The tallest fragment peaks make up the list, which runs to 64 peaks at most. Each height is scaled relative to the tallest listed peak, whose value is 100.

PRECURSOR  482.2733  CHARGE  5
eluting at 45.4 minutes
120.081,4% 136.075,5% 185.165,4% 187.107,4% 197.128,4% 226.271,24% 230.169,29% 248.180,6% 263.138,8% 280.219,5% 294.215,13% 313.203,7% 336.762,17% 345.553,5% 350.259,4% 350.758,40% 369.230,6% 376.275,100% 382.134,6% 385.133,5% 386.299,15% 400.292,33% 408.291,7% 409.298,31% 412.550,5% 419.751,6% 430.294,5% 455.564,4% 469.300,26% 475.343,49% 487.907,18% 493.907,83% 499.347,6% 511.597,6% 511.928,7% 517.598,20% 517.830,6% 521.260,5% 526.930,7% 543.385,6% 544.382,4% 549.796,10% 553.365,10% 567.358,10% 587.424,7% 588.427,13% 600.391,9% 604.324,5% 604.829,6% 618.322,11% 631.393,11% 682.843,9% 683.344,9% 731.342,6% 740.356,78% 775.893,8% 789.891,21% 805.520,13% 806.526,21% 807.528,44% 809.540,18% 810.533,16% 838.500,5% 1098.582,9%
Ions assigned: y1+ (376.275) | y2+ (475.343) | y3+ (588.427) | b3+ (499.347) | b4+ (600.391) | b5++ (369.230) | b6+ (838.500) | b6++ (419.751) | b8+ (1098.582) | b8++ (549.796) | b9++ (618.322) | b9+++ (412.550) | b10++ (682.843) | b10+++ (455.564) | b11++ (740.356) | b11+++ (493.907) | b12++ (789.891) | b12+++ (526.930) | internal-HED (382.134) | intact tag (230.169) | b10++ M+1 (683.344)
Interpretation: (+229.16)-VGLTHTMEHEDVIQIVK(+229.16) (confident)
Mods: a TMT 6/10/11-plex tag on the N-terminus and a TMT 6/10/11-plex tag on K17
Elemental formula: C101[13C]8H181N25[15N]2O31S
Calculated mass: 2406.3347 Da
Protein: Developmentally-regulated GTP-binding protein 2 (DRG2, P55039)
Location: 347-363
Species: Homo sapiens
Order taken from the database: V1-L3, M7-E8, I13-Q14

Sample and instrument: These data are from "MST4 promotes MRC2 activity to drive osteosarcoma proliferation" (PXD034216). In terms of species, the sample is from Homo sapiens. Experimental condition: strain: SaOS-2; material: osteosarcoma cells; tmt mix: MST4 overexpression and empty vector control, three replicates each. Digestion enzyme: trypsin. Acquired on Orbitrap Fusion with HCD.